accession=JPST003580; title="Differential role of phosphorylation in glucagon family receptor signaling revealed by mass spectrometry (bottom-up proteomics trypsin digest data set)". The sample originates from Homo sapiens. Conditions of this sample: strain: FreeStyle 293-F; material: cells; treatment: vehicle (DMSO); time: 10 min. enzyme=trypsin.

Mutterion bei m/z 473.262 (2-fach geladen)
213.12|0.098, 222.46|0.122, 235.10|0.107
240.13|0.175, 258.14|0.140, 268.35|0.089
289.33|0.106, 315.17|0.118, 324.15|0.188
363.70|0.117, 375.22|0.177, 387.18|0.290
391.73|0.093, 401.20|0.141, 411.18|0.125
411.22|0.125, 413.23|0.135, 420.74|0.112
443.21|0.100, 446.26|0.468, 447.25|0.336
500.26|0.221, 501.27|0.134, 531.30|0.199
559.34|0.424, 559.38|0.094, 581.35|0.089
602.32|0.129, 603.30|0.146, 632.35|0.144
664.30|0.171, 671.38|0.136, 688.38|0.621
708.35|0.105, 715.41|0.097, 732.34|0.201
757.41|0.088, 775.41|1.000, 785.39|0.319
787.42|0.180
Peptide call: (+57.02)-LSELAVEK
Probability correct: 85%
Matched intensity: 47%; Cleavages seen: 5 of 7; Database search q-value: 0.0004; Organism: Homo sapiens; Neutral mass: 944.509 Da
Explained peaks: {"b2-H2O": 240.13, "b2": 258.14, "y3": 375.22, "b3": 387.18, "SELA internal": 401.20, "y4": 446.26, "b4": 500.26, "y5": 559.34, "y6": 688.38, "y7": 775.41}